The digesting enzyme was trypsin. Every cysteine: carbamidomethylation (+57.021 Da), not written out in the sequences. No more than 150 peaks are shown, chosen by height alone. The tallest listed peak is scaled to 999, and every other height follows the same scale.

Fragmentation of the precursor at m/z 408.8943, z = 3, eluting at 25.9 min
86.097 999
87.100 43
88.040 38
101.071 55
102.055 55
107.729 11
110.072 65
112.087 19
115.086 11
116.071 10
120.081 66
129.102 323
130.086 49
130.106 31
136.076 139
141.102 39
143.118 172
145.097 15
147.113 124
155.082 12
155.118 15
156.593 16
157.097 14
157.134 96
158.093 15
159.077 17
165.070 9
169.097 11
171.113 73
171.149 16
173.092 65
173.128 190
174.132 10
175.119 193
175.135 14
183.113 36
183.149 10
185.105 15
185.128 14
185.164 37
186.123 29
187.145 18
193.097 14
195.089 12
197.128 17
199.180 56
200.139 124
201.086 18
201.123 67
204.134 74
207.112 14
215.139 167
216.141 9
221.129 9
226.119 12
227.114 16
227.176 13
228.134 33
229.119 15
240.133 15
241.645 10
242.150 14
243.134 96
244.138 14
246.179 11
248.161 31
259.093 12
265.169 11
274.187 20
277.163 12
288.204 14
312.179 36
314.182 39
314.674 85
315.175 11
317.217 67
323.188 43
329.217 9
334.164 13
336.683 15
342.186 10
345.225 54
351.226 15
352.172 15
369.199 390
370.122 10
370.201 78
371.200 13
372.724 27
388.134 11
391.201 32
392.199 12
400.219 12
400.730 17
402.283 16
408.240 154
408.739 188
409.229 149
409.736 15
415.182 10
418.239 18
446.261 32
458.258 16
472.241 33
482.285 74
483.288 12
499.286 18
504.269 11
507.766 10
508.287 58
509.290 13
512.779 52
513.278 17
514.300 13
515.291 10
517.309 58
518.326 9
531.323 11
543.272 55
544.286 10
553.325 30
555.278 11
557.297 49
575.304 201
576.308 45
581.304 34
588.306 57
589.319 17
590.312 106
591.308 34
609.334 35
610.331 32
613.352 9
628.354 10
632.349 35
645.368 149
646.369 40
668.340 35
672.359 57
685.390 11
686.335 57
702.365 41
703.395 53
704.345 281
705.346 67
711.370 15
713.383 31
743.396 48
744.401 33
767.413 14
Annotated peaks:
m/z 175.119: y1 +R
m/z 312.179: y2 +H
m/z 156.593: y2^2
m/z 369.199: y3 +G
m/z 185.105: y3^2
m/z 482.285: y4 +I
m/z 241.645: y4^2
m/z 553.325: y5 +A
m/z 277.163: y5^2
m/z 668.340: y6 +D
m/z 767.413: y7 +V
m/z 512.779: y9^2 +KE
m/z 201.123: b2 +SL
m/z 329.217: b3 +K
m/z 458.258: b4 +E
m/z 672.359: b6 +VD
m/z 336.683: b6^2
m/z 743.396: b7 +A
m/z 158.093: y1-NH3
m/z 352.172: y3-NH3
m/z 504.269: y9-NH3^2
m/z 183.113: b2-H2O
m/z 173.128: a2
m/z 242.150: int AIG
m/z 415.182: int EVDA
m/z 472.241: int KEVD
m/z 86.097: immonium L/I
m/z 88.040: immonium D
m/z 102.055: immonium E
m/z 110.072: immonium H
m/z 112.087: immonium R-NH3
m/z 87.100: immonium L/I iso1
m/z 174.132: a2 iso1
m/z 370.201: y3 iso1
m/z 483.288: y4 iso1
m/z 513.278: y9^2 iso1
m/z 744.401: b7 iso1
Sequence: SLKEVDAIGHR (prob. 0.99)
Formula: C52H89N17O17 | Calculated mass: 1223.6622 Da | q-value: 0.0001 | Residues the ladder does not order: S1-L2